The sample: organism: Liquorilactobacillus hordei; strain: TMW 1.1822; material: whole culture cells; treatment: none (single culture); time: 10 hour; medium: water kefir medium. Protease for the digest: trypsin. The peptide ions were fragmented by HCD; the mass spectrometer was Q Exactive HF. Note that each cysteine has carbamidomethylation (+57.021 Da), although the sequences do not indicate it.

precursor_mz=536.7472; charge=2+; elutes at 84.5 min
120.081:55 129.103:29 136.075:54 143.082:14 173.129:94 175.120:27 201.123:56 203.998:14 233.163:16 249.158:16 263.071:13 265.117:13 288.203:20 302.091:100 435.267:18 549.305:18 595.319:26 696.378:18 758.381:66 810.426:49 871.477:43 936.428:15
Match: M(ox)DNFNFLR
P(correct): 99%
Mods: oxidation on M1; Formula: C47H69N13O14S; Calculated mass: 1071.4808 Da; Precursor error: -0.9 ppm; Bonds covered: 6 of 7; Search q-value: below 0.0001; Source protein: UDP-N-acetylenolpyruvoylglucosamine reductase (murB, A0A3Q8CKL9); Taxon: Liquorilactobacillus hordei; Residues whose order the peaks leave open: M1-D2
Peak identities: 175.120 y1+, 288.203 y2+, 435.267 y3+, 549.305 y4+, 696.378 y5+, 810.426 y6+, 263.071 b2+, 120.081 Imm-F